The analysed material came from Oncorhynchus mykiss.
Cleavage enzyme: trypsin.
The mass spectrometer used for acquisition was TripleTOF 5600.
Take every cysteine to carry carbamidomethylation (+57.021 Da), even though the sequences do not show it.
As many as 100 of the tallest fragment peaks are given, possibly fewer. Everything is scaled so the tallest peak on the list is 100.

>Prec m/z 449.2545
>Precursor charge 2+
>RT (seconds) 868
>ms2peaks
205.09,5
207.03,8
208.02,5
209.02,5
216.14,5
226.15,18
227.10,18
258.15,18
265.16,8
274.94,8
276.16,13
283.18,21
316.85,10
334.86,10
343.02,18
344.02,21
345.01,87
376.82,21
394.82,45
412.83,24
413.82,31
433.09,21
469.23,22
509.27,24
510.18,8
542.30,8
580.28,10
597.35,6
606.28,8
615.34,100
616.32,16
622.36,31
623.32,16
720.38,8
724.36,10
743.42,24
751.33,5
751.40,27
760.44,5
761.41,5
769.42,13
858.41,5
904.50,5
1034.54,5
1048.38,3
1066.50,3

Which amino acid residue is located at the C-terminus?
K, lysine.

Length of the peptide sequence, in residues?
It contains 8 residues.

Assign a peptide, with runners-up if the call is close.
GPKPEIEK (confident, 98%)

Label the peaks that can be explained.
276.16 is y_2 | 615.34 is y_5 | 743.42 is y_6 | 283.18 is b_3 | 509.27 is b_5 | 622.36 is b_6 | 751.40 is b_7 | 258.15 is y_2-H2O | 469.23 is internal-PEIE

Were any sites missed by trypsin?
Zero.

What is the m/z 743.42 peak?
m/z: 743.42 | Ion: y_6 | Description: the last 6 residues (KPEIEK), charge 1+

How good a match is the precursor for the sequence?
Calculation gives m/z 449.2556, hence an error of -2.5 ppm.

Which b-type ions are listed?
b3, b5, b6 and b7.